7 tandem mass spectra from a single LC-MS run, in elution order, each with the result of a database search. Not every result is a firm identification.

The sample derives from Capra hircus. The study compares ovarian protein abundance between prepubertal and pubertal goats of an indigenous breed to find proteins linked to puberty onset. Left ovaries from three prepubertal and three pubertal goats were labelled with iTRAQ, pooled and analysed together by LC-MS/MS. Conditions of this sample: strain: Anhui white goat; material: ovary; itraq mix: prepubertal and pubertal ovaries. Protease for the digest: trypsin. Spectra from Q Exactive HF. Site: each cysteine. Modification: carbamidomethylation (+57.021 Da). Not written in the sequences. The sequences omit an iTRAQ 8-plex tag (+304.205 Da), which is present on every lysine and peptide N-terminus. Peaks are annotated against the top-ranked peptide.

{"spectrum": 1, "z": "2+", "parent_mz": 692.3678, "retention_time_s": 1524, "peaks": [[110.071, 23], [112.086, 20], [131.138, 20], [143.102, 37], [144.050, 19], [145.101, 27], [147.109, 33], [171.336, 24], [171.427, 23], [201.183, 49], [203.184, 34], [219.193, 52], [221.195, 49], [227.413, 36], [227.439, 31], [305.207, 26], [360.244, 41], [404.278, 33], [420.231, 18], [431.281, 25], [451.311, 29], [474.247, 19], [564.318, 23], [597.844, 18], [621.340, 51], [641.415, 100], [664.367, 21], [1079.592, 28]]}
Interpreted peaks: -
Candidates, best first: no confident match

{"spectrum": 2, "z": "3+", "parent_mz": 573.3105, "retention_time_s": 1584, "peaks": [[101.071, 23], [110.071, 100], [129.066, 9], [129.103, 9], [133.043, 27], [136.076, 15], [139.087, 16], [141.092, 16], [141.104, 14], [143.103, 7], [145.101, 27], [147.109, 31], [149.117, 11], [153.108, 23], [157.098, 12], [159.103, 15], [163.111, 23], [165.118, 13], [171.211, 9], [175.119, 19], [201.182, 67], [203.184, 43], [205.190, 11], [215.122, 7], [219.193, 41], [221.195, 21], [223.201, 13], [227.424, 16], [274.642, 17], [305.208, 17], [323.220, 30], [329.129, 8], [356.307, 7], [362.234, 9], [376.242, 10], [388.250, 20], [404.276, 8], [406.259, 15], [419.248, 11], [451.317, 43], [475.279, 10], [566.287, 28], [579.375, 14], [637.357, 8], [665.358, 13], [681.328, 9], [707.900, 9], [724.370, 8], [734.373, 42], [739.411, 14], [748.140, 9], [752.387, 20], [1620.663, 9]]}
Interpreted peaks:
101.071,immonium Q
133.043,immonium C(cam)
406.259,b1+
451.317,y1+
566.287,b2+
579.375,y2+
637.357,a3+
665.358,b3+
734.373,b4-H2O+
739.411,y3+
752.387,b4+
Candidates, best first:
  TCVSVQCQK [very likely, 95%]
Mods: only the fixed ones | Matched intensity: 24% | Bond coverage: 7 of 8 | Source protein: Shootin-1 (SHTN1, A0A8C2RGW6)

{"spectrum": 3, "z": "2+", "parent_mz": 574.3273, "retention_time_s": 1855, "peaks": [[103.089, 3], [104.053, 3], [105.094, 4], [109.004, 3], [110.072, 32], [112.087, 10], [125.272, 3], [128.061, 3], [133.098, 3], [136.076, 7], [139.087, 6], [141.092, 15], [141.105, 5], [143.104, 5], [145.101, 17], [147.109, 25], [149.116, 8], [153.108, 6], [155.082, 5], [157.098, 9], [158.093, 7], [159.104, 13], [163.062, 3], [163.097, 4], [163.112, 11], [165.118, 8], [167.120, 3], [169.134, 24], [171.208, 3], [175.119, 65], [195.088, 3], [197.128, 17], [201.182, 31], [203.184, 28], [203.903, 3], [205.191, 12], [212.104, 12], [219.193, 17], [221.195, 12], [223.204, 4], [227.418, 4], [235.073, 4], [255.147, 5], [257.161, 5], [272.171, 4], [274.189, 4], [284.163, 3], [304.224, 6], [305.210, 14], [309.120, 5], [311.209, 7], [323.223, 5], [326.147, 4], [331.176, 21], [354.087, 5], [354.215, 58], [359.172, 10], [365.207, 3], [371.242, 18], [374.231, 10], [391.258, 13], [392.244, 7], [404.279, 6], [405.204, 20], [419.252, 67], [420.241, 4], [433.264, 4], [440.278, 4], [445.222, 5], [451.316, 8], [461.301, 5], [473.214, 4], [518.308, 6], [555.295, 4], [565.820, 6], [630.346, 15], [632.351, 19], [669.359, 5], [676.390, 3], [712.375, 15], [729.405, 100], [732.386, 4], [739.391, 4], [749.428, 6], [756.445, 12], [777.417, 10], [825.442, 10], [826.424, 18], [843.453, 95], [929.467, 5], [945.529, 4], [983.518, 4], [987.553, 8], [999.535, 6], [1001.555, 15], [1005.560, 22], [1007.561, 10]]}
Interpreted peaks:
112.087,immonium R-NH3
158.093,y1-NH3+
175.119,y1+
212.104,int PGG
257.161,y2-NH3+
274.189,y2+
305.210,cleaved tag
354.215,y3-NH3+
359.172,int PGGF
365.207,y7++
371.242,y3+
391.258,a1+
419.252,b1+
518.308,y4+
555.295,int PGGFPV
565.820,prec-NH3++
630.346,b4+
632.351,y6+
712.375,y7-NH3+
729.405,y7+
749.428,a5+
777.417,b5+
Candidates, best first:
  NPGGFPVR [very likely, 85%]
  none of these [long shot, 15%]
Mods: only the fixed ones | Matched intensity: 39% | Bond coverage: 6 of 7

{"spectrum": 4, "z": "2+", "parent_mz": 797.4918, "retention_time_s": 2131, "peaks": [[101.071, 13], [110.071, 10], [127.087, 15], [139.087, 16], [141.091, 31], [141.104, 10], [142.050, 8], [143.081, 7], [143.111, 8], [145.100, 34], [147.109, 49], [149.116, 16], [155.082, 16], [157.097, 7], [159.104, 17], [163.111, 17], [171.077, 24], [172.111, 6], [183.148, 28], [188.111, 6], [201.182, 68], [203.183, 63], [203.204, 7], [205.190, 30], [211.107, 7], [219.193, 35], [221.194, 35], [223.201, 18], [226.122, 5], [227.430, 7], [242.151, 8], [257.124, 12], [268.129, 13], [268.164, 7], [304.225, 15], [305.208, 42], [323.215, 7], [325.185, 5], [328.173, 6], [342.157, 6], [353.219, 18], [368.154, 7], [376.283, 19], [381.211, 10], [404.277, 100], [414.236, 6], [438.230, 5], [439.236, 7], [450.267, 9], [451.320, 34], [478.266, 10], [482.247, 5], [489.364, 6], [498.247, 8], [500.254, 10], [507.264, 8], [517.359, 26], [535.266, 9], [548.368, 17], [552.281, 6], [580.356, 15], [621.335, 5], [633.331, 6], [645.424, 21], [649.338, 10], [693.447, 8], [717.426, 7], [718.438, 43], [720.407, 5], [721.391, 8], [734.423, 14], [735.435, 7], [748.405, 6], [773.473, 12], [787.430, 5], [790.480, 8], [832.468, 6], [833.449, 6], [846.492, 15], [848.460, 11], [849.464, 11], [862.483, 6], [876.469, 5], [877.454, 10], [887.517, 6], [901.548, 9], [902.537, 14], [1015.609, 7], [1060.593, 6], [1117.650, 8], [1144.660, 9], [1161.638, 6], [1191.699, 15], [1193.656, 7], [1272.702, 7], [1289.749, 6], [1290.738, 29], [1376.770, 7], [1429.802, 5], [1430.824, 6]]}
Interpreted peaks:
101.071,immonium Q
376.283,a1+
404.277,b1+
451.320,y1+
489.364,a2+
517.359,b2+
580.356,y2+
645.424,b3+
693.447,y3+
773.473,b4+
901.548,b5+
1060.593,y6-NH3+
Candidates, best first:
  VIQQQLEK [very likely, 85%]
  none of these [long shot, 15%]
Mods: only the fixed ones | Matched intensity: 19% | Bond coverage: 7 of 7

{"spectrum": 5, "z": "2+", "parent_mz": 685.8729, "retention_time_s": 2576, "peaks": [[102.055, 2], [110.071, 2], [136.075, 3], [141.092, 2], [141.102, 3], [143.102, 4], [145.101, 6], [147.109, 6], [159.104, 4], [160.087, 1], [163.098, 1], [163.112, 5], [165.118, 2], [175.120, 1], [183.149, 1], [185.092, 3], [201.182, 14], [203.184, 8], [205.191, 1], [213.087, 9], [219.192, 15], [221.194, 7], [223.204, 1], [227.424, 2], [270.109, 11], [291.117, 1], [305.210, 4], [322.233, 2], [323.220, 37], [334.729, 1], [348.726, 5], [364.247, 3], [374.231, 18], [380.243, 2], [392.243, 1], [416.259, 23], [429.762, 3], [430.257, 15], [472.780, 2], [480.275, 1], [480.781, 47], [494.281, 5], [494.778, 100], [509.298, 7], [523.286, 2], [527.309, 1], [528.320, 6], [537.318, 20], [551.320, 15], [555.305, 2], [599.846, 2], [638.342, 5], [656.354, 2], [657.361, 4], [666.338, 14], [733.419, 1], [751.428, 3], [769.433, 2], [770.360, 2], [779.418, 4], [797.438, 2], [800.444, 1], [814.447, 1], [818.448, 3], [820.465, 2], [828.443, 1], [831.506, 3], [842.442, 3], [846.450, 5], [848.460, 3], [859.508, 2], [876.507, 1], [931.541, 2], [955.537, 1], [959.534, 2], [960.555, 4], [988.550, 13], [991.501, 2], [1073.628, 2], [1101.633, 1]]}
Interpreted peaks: -
Candidates, best first: none found

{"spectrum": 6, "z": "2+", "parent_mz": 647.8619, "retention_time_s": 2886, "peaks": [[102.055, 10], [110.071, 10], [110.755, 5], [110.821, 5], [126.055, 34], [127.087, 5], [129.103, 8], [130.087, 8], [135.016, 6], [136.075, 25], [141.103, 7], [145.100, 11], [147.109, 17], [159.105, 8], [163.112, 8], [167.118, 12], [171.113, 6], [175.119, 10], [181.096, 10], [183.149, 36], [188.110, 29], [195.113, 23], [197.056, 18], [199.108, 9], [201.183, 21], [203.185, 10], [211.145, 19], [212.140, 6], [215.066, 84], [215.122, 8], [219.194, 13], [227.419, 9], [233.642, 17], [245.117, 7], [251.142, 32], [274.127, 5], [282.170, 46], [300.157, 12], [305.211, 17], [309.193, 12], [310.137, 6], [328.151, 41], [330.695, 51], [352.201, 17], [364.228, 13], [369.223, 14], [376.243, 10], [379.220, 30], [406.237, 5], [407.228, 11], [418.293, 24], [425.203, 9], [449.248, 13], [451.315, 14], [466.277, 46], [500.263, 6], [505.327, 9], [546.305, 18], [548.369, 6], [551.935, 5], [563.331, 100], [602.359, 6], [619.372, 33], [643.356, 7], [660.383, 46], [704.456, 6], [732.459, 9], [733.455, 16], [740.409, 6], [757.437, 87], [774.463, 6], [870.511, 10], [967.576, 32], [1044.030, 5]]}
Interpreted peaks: -
Candidates, best first: no peptide assigned

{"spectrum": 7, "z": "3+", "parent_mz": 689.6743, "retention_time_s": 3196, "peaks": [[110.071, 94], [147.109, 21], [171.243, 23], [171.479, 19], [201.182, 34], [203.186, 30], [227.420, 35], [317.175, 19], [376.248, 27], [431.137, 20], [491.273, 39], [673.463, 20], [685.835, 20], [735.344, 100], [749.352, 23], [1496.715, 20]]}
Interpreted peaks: -
Candidates, best first: no reliable match